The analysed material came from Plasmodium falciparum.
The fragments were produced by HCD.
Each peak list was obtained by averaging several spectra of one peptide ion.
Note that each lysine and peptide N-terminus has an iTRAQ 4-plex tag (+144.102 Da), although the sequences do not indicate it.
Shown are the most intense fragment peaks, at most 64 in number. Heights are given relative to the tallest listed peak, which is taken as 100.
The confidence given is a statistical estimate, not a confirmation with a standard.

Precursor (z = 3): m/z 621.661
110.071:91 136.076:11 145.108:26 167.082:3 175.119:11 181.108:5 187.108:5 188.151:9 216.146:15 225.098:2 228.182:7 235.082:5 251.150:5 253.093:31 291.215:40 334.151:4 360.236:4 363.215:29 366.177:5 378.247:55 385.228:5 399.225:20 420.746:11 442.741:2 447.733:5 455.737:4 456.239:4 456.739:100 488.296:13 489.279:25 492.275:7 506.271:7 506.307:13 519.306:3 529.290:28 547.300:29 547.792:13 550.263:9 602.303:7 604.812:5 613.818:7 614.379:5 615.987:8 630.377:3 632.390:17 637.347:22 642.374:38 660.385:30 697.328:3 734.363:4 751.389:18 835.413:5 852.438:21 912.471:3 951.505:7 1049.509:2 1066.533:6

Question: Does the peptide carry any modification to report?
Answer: No, none.

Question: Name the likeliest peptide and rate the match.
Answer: AFPSLHDVTNMQSK (prob. 0.99)

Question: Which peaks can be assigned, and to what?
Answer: {"291.215": "y1", "378.247": "y2", "506.307": "y3", "637.347": "y4", "751.389": "y5", "852.438": "y6", "951.505": "y7", "1066.533": "y8", "602.303": "y9^2", "216.146": "b1", "363.215": "b2", "547.300": "b4", "660.385": "b5", "399.225": "b6^2", "912.471": "b7", "456.739": "b7^2", "506.271": "b8^2", "613.818": "b10^2", "360.236": "y2-H2O", "488.296": "y3-H2O", "489.279": "y3-NH3", "734.363": "y5-NH3", "835.413": "y6-NH3", "1049.509": "y8-NH3", "529.290": "b4-H2O", "642.374": "b5-H2O", "447.733": "b7-H2O^2", "547.792": "b9-H2O^2", "604.812": "b10-H2O^2", "188.151": "a1", "519.306": "a4", "632.390": "a5", "615.987": "parent-NH3^3", "225.098": "HD-CO internal", "251.150": "LH internal", "253.093": "HD internal", "366.177": "LHD internal", "550.263": "PSLHD internal", "110.071": "imm H", "145.108": "whole tag"}

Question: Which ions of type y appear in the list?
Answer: y1, y2, y3, y4, y5, y6, y7, y8 and y9.

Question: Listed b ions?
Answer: b1, b2, b4, b5, b6, b7, b8 and b10.